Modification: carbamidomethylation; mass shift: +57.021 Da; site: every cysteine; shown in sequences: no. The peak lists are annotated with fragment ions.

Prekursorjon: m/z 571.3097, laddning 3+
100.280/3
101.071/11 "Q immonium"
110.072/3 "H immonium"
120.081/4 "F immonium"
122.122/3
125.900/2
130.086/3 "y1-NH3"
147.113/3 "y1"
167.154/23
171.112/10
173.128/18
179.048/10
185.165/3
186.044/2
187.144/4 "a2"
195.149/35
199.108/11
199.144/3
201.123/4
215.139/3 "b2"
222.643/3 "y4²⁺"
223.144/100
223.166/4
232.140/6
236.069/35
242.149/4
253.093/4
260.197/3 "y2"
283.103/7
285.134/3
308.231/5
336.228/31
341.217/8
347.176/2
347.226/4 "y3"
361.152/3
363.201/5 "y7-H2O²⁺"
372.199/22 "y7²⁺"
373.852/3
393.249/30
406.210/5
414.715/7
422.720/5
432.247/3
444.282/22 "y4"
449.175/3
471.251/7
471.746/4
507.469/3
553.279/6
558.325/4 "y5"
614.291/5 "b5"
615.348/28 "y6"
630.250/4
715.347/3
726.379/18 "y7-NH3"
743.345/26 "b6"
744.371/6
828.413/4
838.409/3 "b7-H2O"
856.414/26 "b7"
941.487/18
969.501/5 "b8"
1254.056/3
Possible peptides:
- ITFHDEILQGNPSLK [0.90]
Molecular formula: C77H122N20O24 | Precursor neutral mass: 1710.907 Da | Order not shown by the fragments: I1-T2, F3-D5

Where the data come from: Sample source (organism): Physcomitrium patens. Sample details: material: protonema; treatment: low light; mixed genotypes: wild type background (plastid roGFP2 sensor line) and gr1 knockout. Peptides were produced with trypsin as the protease. Data were collected with HCD fragmentation on Q Exactive.